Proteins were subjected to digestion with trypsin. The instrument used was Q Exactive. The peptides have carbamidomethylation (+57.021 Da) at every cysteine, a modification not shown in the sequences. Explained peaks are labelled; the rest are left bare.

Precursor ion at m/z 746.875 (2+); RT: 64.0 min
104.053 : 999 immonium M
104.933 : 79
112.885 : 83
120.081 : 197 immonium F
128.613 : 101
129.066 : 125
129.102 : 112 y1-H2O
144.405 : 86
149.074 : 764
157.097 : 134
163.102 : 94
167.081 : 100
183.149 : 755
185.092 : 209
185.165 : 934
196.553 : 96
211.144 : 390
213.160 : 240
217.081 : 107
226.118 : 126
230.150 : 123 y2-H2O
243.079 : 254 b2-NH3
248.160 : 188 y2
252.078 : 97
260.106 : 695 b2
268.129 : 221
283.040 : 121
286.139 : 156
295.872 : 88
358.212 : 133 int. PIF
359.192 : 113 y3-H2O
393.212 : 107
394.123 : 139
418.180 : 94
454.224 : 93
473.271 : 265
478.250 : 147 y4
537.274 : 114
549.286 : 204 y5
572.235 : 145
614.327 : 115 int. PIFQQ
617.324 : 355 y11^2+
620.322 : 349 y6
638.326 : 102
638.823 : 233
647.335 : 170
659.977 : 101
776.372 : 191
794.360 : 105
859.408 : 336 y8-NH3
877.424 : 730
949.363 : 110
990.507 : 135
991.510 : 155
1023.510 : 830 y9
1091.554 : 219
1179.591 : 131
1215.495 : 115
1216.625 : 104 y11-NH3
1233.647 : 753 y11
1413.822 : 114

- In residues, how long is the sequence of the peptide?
  Residue count: 13.

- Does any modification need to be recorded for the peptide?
  No modification to report.

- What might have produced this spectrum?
  1) MQPIFQQAATETK | 99%

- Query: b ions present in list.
  b2.

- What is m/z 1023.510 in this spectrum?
  The peak at m/z 1023.510 is the ion y9, which here means the last 9 residues (FQQAATETK), charge 1+.

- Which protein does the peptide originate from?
  Protein disulfide-isomerase A5 (PDIA5, A0A671XHK1), residues 221 to 233.